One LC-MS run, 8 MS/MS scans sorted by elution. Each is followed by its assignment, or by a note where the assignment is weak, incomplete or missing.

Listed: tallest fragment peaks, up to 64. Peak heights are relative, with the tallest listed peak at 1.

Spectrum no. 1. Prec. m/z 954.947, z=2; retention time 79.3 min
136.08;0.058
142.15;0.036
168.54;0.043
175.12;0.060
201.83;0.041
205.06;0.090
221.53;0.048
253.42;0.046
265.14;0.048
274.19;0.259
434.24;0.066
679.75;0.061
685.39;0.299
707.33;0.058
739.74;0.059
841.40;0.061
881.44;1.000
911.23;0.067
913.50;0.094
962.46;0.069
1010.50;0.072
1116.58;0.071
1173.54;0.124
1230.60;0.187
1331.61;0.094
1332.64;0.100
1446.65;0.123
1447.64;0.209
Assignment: GFTGVDSAYEPPSNPDVR selected as M+1 0.90
Modifications: none
Residues the ladder does not order: G1-V5, S7-A8, P11-D16
Fragment matches:
136.08;0.058 Imm-Y
142.15;0.036 unassigned
168.54;0.043 unassigned
175.12;0.060 y1
201.83;0.041 unassigned
205.06;0.090 unassigned
221.53;0.048 unassigned
253.42;0.046 unassigned
265.14;0.048 unassigned
274.19;0.259 y2
434.24;0.066 unassigned
679.75;0.061 unassigned
685.39;0.299 unassigned
707.33;0.058 unassigned
739.74;0.059 unassigned
841.40;0.061 unassigned
881.44;1.000 y8
911.23;0.067 unassigned
913.50;0.094 unassigned
962.46;0.069 unassigned
1010.50;0.072 y9
1116.58;0.071 unassigned
1173.54;0.124 y10
1230.60;0.187 unassigned
1331.61;0.094 y12
1332.64;0.100 unassigned
1446.65;0.123 y13
1447.64;0.209 unassigned

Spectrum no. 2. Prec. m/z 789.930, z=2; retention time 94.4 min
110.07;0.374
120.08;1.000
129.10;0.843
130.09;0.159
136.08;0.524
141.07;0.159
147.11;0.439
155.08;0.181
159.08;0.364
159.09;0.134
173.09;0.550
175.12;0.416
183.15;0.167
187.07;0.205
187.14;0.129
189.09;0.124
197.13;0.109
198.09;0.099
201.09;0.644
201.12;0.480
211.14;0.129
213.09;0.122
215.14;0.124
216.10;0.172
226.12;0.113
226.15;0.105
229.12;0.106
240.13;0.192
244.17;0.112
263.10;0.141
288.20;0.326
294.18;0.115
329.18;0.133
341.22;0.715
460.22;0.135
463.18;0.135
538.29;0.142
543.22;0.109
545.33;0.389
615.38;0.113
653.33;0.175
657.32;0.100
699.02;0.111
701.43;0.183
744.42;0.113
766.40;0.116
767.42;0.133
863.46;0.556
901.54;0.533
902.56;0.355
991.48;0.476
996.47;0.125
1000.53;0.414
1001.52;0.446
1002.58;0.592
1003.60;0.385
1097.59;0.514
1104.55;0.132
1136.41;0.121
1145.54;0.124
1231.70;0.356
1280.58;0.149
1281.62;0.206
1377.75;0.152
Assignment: AEFDLTSLNAQLKK selected as M+1 0.99
Modifications: none
Residues the ladder does not order: A1-E2, F3-D4, S7-L8, A10-K13
Fragment matches:
110.07;0.374 unassigned
120.08;1.000 Imm-F
129.10;0.843 y1-18
130.09;0.159 y1-17
136.08;0.524 unassigned
141.07;0.159 unassigned
147.11;0.439 y1
155.08;0.181 unassigned
159.08;0.364 unassigned
159.09;0.134 unassigned
173.09;0.550 a2
175.12;0.416 unassigned
183.15;0.167 unassigned
187.07;0.205 unassigned
187.14;0.129 unassigned
189.09;0.124 unassigned
197.13;0.109 unassigned
198.09;0.099 unassigned
201.09;0.644 b2
201.12;0.480 unassigned
211.14;0.129 unassigned
213.09;0.122 unassigned
215.14;0.124 unassigned
216.10;0.172 unassigned
226.12;0.113 unassigned
226.15;0.105 unassigned
229.12;0.106 unassigned
240.13;0.192 unassigned
244.17;0.112 unassigned
263.10;0.141 unassigned
288.20;0.326 unassigned
294.18;0.115 unassigned
329.18;0.133 unassigned
341.22;0.715 unassigned
460.22;0.135 unassigned
463.18;0.135 b4
538.29;0.142 unassigned
543.22;0.109 unassigned
545.33;0.389 unassigned
615.38;0.113 unassigned
653.33;0.175 unassigned
657.32;0.100 unassigned
699.02;0.111 unassigned
701.43;0.183 y6
744.42;0.113 unassigned
766.40;0.116 unassigned
767.42;0.133 unassigned
863.46;0.556 unassigned
901.54;0.533 y8
902.56;0.355 unassigned
991.48;0.476 b9
996.47;0.125 unassigned
1000.53;0.414 unassigned
1001.52;0.446 unassigned
1002.58;0.592 y9
1003.60;0.385 unassigned
1097.59;0.514 unassigned
1104.55;0.132 unassigned
1136.41;0.121 unassigned
1145.54;0.124 unassigned
1231.70;0.356 unassigned
1280.58;0.149 unassigned
1281.62;0.206 unassigned
1377.75;0.152 y12

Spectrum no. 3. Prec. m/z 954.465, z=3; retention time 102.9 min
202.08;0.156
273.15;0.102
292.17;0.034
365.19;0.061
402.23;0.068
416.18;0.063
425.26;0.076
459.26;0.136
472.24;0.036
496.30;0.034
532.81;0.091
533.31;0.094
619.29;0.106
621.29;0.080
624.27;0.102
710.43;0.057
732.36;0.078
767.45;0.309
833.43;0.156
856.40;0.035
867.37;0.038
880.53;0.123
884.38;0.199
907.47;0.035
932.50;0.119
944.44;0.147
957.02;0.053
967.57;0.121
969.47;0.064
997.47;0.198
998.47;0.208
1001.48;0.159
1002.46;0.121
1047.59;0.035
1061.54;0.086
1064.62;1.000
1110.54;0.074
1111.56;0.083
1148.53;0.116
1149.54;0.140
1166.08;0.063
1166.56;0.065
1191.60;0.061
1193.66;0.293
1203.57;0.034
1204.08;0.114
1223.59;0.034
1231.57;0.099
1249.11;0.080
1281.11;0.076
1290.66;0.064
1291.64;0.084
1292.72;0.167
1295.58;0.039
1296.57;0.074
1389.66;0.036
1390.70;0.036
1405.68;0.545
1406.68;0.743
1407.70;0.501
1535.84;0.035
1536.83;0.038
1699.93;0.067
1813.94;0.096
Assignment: SGGVDN[+0.9840]GM[+15.9949]DVVDYKDVEPSLGTLAHIR 0.85; else SGGVDNGM[+15.9949]DVVDYKDVEPSLGTLAHIR selected as M+1 0.05
Modifications: deamidation on N6 and oxidation on M8
Residues the ladder does not order: S1-G3, G7-V10, D12-Y13, K14-D15, T22-L23, H25-R27
Fragment matches (best match):
202.08;0.156 b3
273.15;0.102 unassigned
292.17;0.034 unassigned
365.19;0.061 unassigned
402.23;0.068 unassigned
416.18;0.063 b5
425.26;0.076 y3
459.26;0.136 unassigned
472.24;0.036 int. KDVE
496.30;0.034 y4
532.81;0.091 y10^2
533.31;0.094 y10^2 M+1
619.29;0.106 unassigned
621.29;0.080 unassigned
624.27;0.102 unassigned
710.43;0.057 y6
732.36;0.078 unassigned
767.45;0.309 y7
833.43;0.156 unassigned
856.40;0.035 unassigned
867.37;0.038 unassigned
880.53;0.123 y8
884.38;0.199 unassigned
907.47;0.035 y16^2
932.50;0.119 unassigned
944.44;0.147 unassigned
957.02;0.053 y17^2
967.57;0.121 y9
969.47;0.064 unassigned
997.47;0.198 unassigned
998.47;0.208 unassigned
1001.48;0.159 unassigned
1002.46;0.121 unassigned
1047.59;0.035 y10-17
1061.54;0.086 unassigned
1064.62;1.000 y10
1110.54;0.074 unassigned
1111.56;0.083 unassigned
1148.53;0.116 unassigned
1149.54;0.140 unassigned
1166.08;0.063 y21^2
1166.56;0.065 unassigned
1191.60;0.061 y22-64^2
1193.66;0.293 y11
1203.57;0.034 unassigned
1204.08;0.114 unassigned
1223.59;0.034 y22^2
1231.57;0.099 unassigned
1249.11;0.080 y23-64^2
1281.11;0.076 y23^2
1290.66;0.064 unassigned
1291.64;0.084 unassigned
1292.72;0.167 y12
1295.58;0.039 unassigned
1296.57;0.074 unassigned
1389.66;0.036 unassigned
1390.70;0.036 unassigned
1405.68;0.545 unassigned
1406.68;0.743 unassigned
1407.70;0.501 unassigned
1535.84;0.035 y14
1536.83;0.038 y14 M+1
1699.93;0.067 unassigned
1813.94;0.096 y16

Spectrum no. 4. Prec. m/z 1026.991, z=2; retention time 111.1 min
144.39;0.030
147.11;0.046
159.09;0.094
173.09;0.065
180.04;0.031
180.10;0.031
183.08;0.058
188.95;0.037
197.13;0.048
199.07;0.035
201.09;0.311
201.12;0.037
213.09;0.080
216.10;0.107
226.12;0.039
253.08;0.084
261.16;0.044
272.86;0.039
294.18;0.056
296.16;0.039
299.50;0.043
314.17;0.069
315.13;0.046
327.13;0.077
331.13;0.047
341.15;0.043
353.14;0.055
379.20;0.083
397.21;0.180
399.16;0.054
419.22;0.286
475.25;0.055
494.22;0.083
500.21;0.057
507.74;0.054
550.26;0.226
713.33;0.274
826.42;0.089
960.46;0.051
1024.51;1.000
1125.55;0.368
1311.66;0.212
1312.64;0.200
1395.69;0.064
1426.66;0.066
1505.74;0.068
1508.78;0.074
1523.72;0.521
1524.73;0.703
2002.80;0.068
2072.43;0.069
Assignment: EAITNPDWTPTLYMGTGGK selected as M+1 0.95
Modifications: none
Residues the ladder does not order: E1-A2, T4-N5, D7-W8, P10-T11, G15-T16
Fragment matches:
144.39;0.030 unassigned
147.11;0.046 y1
159.09;0.094 Imm-W
173.09;0.065 a2
180.04;0.031 unassigned
180.10;0.031 unassigned
183.08;0.058 b2-18
188.95;0.037 unassigned
197.13;0.048 unassigned
199.07;0.035 unassigned
201.09;0.311 b2
201.12;0.037 unassigned
213.09;0.080 int. PD
216.10;0.107 int. TN
226.12;0.039 unassigned
253.08;0.084 unassigned
261.16;0.044 y3
272.86;0.039 unassigned
294.18;0.056 unassigned
296.16;0.039 b3-18
299.50;0.043 unassigned
314.17;0.069 b3
315.13;0.046 unassigned
327.13;0.077 int. NPD
331.13;0.047 unassigned
341.15;0.043 unassigned
353.14;0.055 unassigned
379.20;0.083 unassigned
397.21;0.180 b4-18
399.16;0.054 unassigned
419.22;0.286 y5
475.25;0.055 int. PTLY
494.22;0.083 unassigned
500.21;0.057 int. PDWT
507.74;0.054 unassigned
550.26;0.226 y6
713.33;0.274 y7
826.42;0.089 y8
960.46;0.051 unassigned
1024.51;1.000 y10
1125.55;0.368 y11
1311.66;0.212 unassigned
1312.64;0.200 unassigned
1395.69;0.064 unassigned
1426.66;0.066 y13
1505.74;0.068 unassigned
1508.78;0.074 unassigned
1523.72;0.521 y14
1524.73;0.703 y14 M+1
2002.80;0.068 unassigned
2072.43;0.069 unassigned

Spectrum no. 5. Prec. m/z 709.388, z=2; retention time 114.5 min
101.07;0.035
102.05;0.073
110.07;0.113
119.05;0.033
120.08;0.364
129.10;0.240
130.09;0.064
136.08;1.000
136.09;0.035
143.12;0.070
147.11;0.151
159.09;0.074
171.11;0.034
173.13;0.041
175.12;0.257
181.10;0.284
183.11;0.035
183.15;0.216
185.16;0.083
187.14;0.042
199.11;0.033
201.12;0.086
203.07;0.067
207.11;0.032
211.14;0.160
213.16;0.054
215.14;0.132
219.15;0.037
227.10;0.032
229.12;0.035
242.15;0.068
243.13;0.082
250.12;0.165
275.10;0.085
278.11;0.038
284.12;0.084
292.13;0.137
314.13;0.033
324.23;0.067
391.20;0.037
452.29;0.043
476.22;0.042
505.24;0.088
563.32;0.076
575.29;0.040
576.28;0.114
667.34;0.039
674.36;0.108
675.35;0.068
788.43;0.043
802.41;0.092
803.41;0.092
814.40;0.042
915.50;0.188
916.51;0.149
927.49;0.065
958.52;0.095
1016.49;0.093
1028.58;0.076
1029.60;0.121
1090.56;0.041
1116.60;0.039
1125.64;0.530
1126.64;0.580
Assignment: YQPLLQVVWDR selected as M+1 0.99
Modifications: none
Residues the ladder does not order: Y1-Q2, W9-D10
Fragment matches:
101.07;0.035 Imm-Q
102.05;0.073 unassigned
110.07;0.113 unassigned
119.05;0.033 unassigned
120.08;0.364 unassigned
129.10;0.240 unassigned
130.09;0.064 unassigned
136.08;1.000 Imm-Y
136.09;0.035 unassigned
143.12;0.070 unassigned
147.11;0.151 unassigned
159.09;0.074 Imm-W
171.11;0.034 unassigned
173.13;0.041 unassigned
175.12;0.257 y1
181.10;0.284 unassigned
183.11;0.035 unassigned
183.15;0.216 unassigned
185.16;0.083 unassigned
187.14;0.042 unassigned
199.11;0.033 unassigned
201.12;0.086 unassigned
203.07;0.067 unassigned
207.11;0.032 unassigned
211.14;0.160 unassigned
213.16;0.054 unassigned
215.14;0.132 unassigned
219.15;0.037 unassigned
227.10;0.032 unassigned
229.12;0.035 unassigned
242.15;0.068 unassigned
243.13;0.082 unassigned
250.12;0.165 unassigned
275.10;0.085 b2-17
278.11;0.038 unassigned
284.12;0.084 unassigned
292.13;0.137 b2
314.13;0.033 unassigned
324.23;0.067 int. PLL
391.20;0.037 unassigned
452.29;0.043 int. QPLL
476.22;0.042 y3
505.24;0.088 unassigned
563.32;0.076 y9^2
575.29;0.040 y4
576.28;0.114 unassigned
667.34;0.039 unassigned
674.36;0.108 y5
675.35;0.068 unassigned
788.43;0.043 unassigned
802.41;0.092 y6
803.41;0.092 y6 M+1
814.40;0.042 unassigned
915.50;0.188 y7
916.51;0.149 unassigned
927.49;0.065 unassigned
958.52;0.095 unassigned
1016.49;0.093 unassigned
1028.58;0.076 y8
1029.60;0.121 unassigned
1090.56;0.041 unassigned
1116.60;0.039 unassigned
1125.64;0.530 y9
1126.64;0.580 y9 M+1

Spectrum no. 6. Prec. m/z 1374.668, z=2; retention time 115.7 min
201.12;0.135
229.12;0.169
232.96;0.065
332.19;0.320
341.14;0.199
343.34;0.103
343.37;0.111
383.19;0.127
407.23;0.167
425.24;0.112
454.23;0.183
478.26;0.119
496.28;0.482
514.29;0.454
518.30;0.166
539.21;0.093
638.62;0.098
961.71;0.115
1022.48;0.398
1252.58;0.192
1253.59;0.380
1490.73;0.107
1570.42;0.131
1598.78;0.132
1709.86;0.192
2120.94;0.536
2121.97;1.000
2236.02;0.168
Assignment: EVITALPDQLN[+0.9840]SDVTEGGENFSVGQK 0.45; else EVITALPDQLNSDVTEGGENFSVGQK selected as M+1 0.30; else EVITALPDQ[+0.9840]LNSDVTEGGENFSVGQK 0.15
Fragment matches (best match):
201.12;0.135 a2
229.12;0.169 b2
232.96;0.065 unassigned
332.19;0.320 y3
341.14;0.199 int. PDQ
343.34;0.103 unassigned
343.37;0.111 unassigned
383.19;0.127 unassigned
407.23;0.167 unassigned
425.24;0.112 b4-18
454.23;0.183 int. LPDQ
478.26;0.119 unassigned
496.28;0.482 b5-18
514.29;0.454 b5
518.30;0.166 y5
539.21;0.093 unassigned
638.62;0.098 unassigned
961.71;0.115 unassigned
1022.48;0.398 y10
1252.58;0.192 y12
1253.59;0.380 unassigned
1490.73;0.107 unassigned
1570.42;0.131 unassigned
1598.78;0.132 unassigned
1709.86;0.192 unassigned
2120.94;0.536 unassigned
2121.97;1.000 y20
2236.02;0.168 unassigned

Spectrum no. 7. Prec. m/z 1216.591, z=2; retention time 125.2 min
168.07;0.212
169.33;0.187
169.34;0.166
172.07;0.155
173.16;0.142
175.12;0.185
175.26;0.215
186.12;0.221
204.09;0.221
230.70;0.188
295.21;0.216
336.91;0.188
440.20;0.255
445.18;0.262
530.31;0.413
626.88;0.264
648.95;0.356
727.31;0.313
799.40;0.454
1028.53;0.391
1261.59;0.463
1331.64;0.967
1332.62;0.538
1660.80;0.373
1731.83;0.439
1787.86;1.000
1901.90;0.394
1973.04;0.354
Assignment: NMVDAIGANTLATMASAGPDQQVR selected as M+1 0.90
Modifications: none
Residues the ladder does not order: N1-I6, G7-L11, A12-M14, A15-A17, G18-D20, Q21-V23
Fragment matches:
168.07;0.212 unassigned
169.33;0.187 unassigned
169.34;0.166 unassigned
172.07;0.155 unassigned
173.16;0.142 unassigned
175.12;0.185 y1
175.26;0.215 unassigned
186.12;0.221 unassigned
204.09;0.221 unassigned
230.70;0.188 unassigned
295.21;0.216 unassigned
336.91;0.188 unassigned
440.20;0.255 unassigned
445.18;0.262 unassigned
530.31;0.413 y4
626.88;0.264 unassigned
648.95;0.356 unassigned
727.31;0.313 unassigned
799.40;0.454 y7
1028.53;0.391 y10
1261.59;0.463 unassigned
1331.64;0.967 y13
1332.62;0.538 unassigned
1660.80;0.373 unassigned
1731.83;0.439 unassigned
1787.86;1.000 y18
1901.90;0.394 b20
1973.04;0.354 unassigned

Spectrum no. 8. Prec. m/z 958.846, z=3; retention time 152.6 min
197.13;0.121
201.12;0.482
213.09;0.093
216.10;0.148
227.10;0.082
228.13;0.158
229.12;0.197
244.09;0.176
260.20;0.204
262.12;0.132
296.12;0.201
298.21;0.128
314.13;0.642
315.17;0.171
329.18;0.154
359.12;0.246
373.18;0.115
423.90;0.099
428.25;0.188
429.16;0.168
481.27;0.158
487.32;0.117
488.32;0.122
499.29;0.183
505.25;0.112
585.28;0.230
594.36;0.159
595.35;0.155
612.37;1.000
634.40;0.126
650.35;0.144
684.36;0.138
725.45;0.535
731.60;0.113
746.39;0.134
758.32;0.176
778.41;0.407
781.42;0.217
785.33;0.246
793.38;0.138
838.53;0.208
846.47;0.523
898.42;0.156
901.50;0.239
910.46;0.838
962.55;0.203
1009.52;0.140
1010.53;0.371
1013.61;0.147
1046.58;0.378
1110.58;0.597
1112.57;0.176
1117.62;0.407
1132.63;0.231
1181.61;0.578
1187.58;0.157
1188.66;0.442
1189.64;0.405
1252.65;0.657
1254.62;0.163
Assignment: no peptide assigned

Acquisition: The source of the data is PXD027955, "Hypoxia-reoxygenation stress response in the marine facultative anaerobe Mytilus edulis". Species of origin: Mytilus edulis. Digestive gland mitochondria; Pro-Q Diamond phosphoprotein enrichment; short SDS-PAGE, in-gel reduction, alkylation, trypsin digestion, StageTip cleanup; nano-LC reversed phase ESI-MS/MS on Q Exactive Plus, label-free. Conditions of this sample: material: digestive gland mitochondria; extract: phosphoprotein enrichment; treatment: hypoxia-reoxygenation (10 min anoxia, 15 min reoxygenation). The enzyme used for digestion was trypsin.